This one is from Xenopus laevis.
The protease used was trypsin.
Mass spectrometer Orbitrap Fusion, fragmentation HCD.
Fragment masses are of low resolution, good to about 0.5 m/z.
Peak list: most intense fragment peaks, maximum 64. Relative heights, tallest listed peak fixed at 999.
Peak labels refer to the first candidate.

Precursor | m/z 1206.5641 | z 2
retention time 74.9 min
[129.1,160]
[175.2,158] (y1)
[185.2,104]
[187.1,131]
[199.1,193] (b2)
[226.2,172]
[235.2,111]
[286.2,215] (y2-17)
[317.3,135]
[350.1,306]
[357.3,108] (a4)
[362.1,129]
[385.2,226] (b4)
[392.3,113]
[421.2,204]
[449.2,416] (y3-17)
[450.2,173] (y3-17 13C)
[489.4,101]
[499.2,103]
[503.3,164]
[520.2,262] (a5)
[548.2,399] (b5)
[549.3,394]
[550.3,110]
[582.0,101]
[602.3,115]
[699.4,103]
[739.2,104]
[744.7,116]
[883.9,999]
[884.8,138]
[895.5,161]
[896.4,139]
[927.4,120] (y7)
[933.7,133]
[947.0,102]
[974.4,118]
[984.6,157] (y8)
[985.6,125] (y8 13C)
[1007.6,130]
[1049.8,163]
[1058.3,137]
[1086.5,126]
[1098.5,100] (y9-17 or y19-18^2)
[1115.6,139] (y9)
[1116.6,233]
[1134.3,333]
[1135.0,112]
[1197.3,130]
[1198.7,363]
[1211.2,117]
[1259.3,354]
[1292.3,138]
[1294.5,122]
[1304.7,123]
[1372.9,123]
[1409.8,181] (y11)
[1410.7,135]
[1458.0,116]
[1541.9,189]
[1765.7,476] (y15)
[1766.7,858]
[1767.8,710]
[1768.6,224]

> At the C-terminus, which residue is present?
Arginine (R)

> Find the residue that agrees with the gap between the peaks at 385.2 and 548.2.
The residue matching the gap of 163.0 is tyrosine (Y), residue mass 163.1.

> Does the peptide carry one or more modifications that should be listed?
No modifications to list.

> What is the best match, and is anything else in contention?
VVGEYVPGAMYMMGFQGEYKR
P(correct): 0.99

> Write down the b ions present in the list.
b2, b4 and b5.

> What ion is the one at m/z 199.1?
m/z 199.1 is due to b2, that is, the first 2 residues (VV), charge 1+.

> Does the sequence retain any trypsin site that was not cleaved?
1 skipped, after K20.

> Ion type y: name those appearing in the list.
y1, y7, y8, y9, y11 and y15.